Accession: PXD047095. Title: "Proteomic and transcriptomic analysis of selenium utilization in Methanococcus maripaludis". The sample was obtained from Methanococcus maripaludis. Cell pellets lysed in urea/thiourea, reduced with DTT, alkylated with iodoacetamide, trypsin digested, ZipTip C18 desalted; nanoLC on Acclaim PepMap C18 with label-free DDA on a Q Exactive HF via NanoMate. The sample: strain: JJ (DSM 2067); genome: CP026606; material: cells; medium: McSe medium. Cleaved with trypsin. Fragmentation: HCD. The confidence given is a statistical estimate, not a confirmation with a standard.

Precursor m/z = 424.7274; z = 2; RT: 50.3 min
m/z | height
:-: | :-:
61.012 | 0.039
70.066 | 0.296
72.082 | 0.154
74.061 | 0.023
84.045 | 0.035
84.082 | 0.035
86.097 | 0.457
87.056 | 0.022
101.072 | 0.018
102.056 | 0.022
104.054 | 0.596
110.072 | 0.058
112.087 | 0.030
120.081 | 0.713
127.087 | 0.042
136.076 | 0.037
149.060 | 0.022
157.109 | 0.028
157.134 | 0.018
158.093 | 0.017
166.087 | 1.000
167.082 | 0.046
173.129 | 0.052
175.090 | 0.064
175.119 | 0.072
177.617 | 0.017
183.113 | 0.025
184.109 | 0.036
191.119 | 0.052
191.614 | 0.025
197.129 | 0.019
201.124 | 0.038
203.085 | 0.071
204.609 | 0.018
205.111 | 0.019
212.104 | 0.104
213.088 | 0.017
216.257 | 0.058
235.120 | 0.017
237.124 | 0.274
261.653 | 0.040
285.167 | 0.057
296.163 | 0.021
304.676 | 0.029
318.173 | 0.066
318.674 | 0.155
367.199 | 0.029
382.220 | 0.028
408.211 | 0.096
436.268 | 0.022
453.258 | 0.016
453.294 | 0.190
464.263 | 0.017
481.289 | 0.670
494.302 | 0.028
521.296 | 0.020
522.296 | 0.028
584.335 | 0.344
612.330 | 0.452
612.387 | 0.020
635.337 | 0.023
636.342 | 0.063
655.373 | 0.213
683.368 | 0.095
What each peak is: 166.087 [y1], 120.081 [immonium F], 481.289 [b5], 104.054 [immonium M], 612.330 [b6], 584.335 [a6], 70.066 [immonium P], 237.124 [y2], 655.373 [a7], 453.294 [a5], 72.082 [immonium V], 683.368 [b7], 203.085 [int MA], 175.090 [int MA-CO], 285.167 [b3], 112.087 [immonium R-NH3], 382.220 [b4], 191.614 [b4^2+], 197.129 [int PV], 464.263 [b5-NH3]
Hits:
- RGAPVMAF: fairly high, 95%
Theoretical neutral mass: 847.4374 Da; Share of listed intensity explained: 72%; Bonds covered: 5 of 7; Neutral mass: 847.440 Da